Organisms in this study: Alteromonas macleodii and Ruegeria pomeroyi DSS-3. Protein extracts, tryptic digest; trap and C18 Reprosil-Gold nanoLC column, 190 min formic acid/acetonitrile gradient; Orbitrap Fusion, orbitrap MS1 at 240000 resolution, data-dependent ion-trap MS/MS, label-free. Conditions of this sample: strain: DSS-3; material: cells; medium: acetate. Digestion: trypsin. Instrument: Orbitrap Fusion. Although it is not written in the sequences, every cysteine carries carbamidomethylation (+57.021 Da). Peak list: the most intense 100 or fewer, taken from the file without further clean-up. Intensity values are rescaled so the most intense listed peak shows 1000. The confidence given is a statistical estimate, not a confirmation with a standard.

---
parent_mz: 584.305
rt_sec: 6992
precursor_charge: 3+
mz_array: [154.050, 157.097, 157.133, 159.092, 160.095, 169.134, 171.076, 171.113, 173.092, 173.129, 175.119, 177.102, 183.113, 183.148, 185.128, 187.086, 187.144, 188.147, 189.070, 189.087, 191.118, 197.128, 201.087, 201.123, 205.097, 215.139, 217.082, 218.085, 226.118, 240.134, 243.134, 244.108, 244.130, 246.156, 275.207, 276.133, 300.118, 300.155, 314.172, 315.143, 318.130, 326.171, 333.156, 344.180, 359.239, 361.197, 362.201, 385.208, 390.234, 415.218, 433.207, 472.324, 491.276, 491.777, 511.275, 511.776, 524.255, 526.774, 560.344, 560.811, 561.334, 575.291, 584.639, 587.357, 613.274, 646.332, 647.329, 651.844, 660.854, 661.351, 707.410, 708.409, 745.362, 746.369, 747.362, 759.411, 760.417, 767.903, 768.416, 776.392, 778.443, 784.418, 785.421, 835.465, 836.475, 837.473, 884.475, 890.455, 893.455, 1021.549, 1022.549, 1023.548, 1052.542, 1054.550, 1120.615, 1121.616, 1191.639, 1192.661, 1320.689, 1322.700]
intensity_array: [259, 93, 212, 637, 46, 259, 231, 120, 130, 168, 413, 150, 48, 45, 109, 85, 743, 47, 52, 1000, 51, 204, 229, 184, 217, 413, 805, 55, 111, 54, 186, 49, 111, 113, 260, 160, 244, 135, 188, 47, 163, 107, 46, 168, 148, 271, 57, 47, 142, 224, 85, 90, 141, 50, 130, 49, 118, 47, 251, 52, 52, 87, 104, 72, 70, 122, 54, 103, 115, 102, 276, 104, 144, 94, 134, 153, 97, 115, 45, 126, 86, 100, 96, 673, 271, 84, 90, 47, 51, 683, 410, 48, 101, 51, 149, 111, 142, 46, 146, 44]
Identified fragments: 275.207 = y2; 390.234 = y3; 560.344 = y5; 707.410 = y6; 778.443 = y7; 835.465 = y8; 1021.549 = y9; 511.275 = y9(2+); 1120.615 = y10; 560.811 = y10(2+); 1191.639 = y11; 1320.689 = y12; 660.854 = y12(2+); 767.903 = y14(2+); 217.082 = b2; 318.130 = b3; 651.844 = y12-H2O(2+); 759.411 = y14-NH3(2+); 300.118 = b3-H2O; 613.274 = b6-H2O; 189.087 = a2; 171.113 = AV internal; 173.092 = EA-CO internal; 177.102 = FG-CO internal; 187.144 = TI-CO internal; 197.128 = TI-H2O internal; 201.087 = EA internal; 205.097 = FG internal; 215.139 = TI internal; 243.134 = IE internal; 244.108 = WG internal; 244.130 = DK internal; 276.133 = GAF internal; 300.155 = EAV internal; 314.172 = IEA internal; 315.143 = WGA internal; 326.171 = ETI-H2O internal; 333.156 = GAFG internal; 344.180 = ETI internal; 415.218 = TIEA internal; 433.207 = FGID internal; 159.092 = immonium W; 160.095 = immonium W iso1; 188.147 = TI-CO internal iso1; 218.085 = b2 iso1; 511.776 = y9(2+) iso1; 661.351 = y12(2+) iso1; 708.409 = y6 iso1; 836.475 = y8 iso1; 837.473 = y8 iso2; 1022.549 = y9 iso1; 1023.548 = y9 iso2; 1121.616 = y10 iso1
Interpretation: SETIEAVWGAFGIDKK - 0.99
Chemical formula: C80H123N19O25
Theoretical neutral mass: 1749.8938 Da
Precursor neutral mass: 1749.893 Da